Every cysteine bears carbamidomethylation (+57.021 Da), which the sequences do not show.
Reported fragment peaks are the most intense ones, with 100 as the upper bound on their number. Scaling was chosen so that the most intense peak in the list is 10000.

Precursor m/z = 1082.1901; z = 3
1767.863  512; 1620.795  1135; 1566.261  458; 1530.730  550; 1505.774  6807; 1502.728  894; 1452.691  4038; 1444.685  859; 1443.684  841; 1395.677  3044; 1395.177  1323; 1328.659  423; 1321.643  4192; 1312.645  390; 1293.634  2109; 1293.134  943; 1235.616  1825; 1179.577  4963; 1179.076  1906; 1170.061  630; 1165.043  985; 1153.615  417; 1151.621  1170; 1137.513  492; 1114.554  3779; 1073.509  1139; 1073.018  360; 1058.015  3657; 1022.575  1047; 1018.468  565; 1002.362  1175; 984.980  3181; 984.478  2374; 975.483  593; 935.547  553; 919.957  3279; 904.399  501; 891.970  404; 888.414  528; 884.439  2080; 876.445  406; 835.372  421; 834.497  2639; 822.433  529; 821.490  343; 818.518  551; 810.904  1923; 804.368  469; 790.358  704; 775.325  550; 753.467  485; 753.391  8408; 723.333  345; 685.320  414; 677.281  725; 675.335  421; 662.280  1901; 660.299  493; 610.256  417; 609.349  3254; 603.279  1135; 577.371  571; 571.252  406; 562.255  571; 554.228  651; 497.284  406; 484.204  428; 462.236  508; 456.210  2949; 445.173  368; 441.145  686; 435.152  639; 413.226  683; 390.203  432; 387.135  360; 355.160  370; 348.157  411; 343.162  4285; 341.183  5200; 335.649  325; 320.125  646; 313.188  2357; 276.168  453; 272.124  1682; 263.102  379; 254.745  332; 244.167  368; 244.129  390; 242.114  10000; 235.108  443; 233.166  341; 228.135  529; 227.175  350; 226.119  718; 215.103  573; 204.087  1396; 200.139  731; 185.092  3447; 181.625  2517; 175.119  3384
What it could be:
* [Acetyl]-AAGVDFGDLELFEAFDPQEESTPKPVHTR	99%
Elemental formula: C145H214N36O49; Theoretical neutral mass: 3243.5360 Da; Error: +3.8 ppm; Intensity explained: 80%; Backbone bonds with an ion: 24 of 28; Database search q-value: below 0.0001; From protein: Zinc finger CCHC domain-containing protein 8 (Zcchc8, G3H270); Protein positions: 2-30; Species: Cricetulus griseus
Fragment assignments: 175.119 is y1 +R; 276.168 is y2 +T; 413.226 is y3 +H; 609.349 is y5 +PV; 834.497 is y7 +PK; 935.547 is y8 +T; 1022.575 is y9 +S; 1151.621 is y10 +E; 1505.774 is y13 +PQE; 753.391 is y13²⁺; 1620.795 is y14 +D; 810.904 is y14²⁺; 1767.863 is y15 +F; 884.439 is y15²⁺; 919.957 is y16²⁺ +A; 984.478 is y17²⁺ +E; 1058.015 is y18²⁺ +F; 1114.554 is y19²⁺ +L; 1179.076 is y20²⁺ +E; 1235.616 is y21²⁺ +L; 1293.134 is y22²⁺ +D; 1321.643 is y23²⁺ +G; 1395.177 is y24²⁺ +F; 1452.691 is y25²⁺ +D; 1530.730 is y27²⁺ +GV; 1566.261 is y28²⁺ +A; 185.092 is b2 +[Acetyl]-AA; 242.114 is b3 +G; 341.183 is b4 +V; 456.210 is b5 +D; 603.279 is b6 +F; 660.299 is b7 +G; 775.325 is b8 +D; 888.414 is b9 +L; 1170.061 is y20-H2O²⁺; 1312.645 is y23-H2O²⁺; 1443.684 is y25-H2O²⁺; 313.188 is a4; 215.103 is int VD; 226.119 is int PQ; 228.135 is int AGV; 235.108 is int DF-CO; 263.102 is int DF; 272.124 is int GVD; 320.125 is int DFG; 343.162 is int AGVD; 348.157 is int FEA; 355.160 is int PQE; 390.203 is int ELF; 435.152 is int DFGD; 484.204 is int PQEE; 984.980 is y17²⁺ iso1; 1179.577 is y20²⁺ iso1; 1293.634 is y22²⁺ iso1; 1395.677 is y24²⁺ iso1

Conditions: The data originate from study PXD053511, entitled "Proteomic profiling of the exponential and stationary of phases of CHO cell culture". Taxonomy: Cricetulus griseus. Cells treated briefly with cycloheximide, pelleted, RIPA lysis with sonication, semi-automated SP3 tryptic digestion; nano-LC C18 (50 cm PepMap) 140 min gradient, Orbitrap Eclipse positive-mode DDA with HCD, Orbitrap MS2. Experimental condition: strain: CHO-K1GS (non-antibody producing); material: cell pellet; medium: CD FortiCHO with 4 mM L-glutamine; treatment: cycloheximide before harvest; dose: 100 µg/ml for 5 min; time: 96 h (exponential phase). Protein cleavage by trypsin. Fragment spectra were generated by HCD and measured on Orbitrap Eclipse.